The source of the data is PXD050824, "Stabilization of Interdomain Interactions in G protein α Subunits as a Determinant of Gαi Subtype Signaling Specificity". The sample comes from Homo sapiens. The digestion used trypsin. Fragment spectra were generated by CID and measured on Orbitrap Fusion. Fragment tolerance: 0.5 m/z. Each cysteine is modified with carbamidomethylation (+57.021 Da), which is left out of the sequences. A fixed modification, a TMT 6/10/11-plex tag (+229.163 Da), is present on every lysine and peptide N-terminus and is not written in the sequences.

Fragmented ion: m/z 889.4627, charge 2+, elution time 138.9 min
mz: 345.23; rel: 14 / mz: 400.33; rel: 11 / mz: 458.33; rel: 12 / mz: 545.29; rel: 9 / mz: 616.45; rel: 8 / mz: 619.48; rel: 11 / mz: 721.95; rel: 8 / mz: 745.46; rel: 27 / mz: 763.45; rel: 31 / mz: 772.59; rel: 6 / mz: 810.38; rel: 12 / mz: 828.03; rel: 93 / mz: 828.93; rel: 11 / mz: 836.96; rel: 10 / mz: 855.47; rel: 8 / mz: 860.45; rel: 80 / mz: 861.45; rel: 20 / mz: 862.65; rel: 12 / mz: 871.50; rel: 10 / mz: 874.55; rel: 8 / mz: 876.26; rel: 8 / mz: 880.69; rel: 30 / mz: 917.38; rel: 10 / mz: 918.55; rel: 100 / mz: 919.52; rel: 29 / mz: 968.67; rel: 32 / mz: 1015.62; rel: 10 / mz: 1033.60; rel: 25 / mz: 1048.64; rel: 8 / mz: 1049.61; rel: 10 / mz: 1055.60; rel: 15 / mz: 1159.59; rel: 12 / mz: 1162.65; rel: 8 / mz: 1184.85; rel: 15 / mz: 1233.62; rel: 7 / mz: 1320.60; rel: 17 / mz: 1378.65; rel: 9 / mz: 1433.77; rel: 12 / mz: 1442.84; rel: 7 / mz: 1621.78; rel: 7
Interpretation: DLSAEN[+0.9840]GLESLMLR (near certain)
Mods: deamidation on N6 | Formula: C72[13C]4H129N18[15N]O27S | Explained intensity: 54% | Backbone bonds with an ion: 8 of 13 | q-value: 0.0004 | Protein: Carboxypeptidase D (CPD, O75976) | Residues: 908-921 | Protein's organism: Homo sapiens
Peak identities:
* 918.55 = y8
* 860.45 = b6
* 880.69 = precursor-H2O^2
* 919.52 = y8 13C
* 745.46 = b5
* 1033.60 = y9
* 1320.60 = y12
* 345.23 = b1
* 458.33 = b2
* 1159.59 = b9
* 1433.77 = y13
* 619.48 = y5
* 917.38 = b7
* 1015.62 = y9-H2O
* 545.29 = b3
* 1162.65 = y10
* 616.45 = b4
* 1233.62 = y11